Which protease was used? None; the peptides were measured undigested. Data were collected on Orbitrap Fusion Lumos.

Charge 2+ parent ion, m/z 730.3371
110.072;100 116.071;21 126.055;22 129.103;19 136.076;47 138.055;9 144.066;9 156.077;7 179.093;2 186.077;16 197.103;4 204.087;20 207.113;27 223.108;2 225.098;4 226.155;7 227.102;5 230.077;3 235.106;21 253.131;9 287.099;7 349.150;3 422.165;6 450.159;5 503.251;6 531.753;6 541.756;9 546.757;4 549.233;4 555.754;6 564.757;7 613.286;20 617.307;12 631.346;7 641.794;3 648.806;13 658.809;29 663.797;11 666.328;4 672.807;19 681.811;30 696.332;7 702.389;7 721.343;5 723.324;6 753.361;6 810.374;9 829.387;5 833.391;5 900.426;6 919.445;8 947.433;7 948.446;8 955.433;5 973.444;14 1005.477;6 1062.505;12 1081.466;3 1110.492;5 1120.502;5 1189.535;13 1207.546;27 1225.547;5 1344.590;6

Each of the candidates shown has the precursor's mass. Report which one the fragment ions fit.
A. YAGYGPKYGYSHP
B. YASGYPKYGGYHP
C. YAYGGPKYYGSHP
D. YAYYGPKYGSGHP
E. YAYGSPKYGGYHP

C
Count of matched b and y ions: 15 for A, 9 for B, 17 for C, 11 for D and 13 for E.

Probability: 99%
Peak assignments: 116.071 is y1 | 253.131 is y2 | 723.324 is y6 | 948.446 is y8 | 1005.477 is y9 | 503.251 is y9++ | 1062.505 is y10 | 531.753 is y10++ | 1225.547 is y11 | 613.286 is y11++ | 648.806 is y12++ | 235.106 is b2 | 900.426 is b8 | 1120.502 is b10 | 1207.546 is b11 | 1344.590 is b12 | 672.807 is b12++ | 833.391 is y7-H2O | 1189.535 is b11-H2O | 663.797 is b12-H2O++ | 207.113 is a2 | 721.343 is precursor-H2O++ | 197.103 is internal SH-CO | 225.098 is internal SH | 226.155 is internal PK | 349.150 is internal AYGG | 696.332 is internal PKYYGS | 110.072 is imm(H) | 136.076 is imm(Y)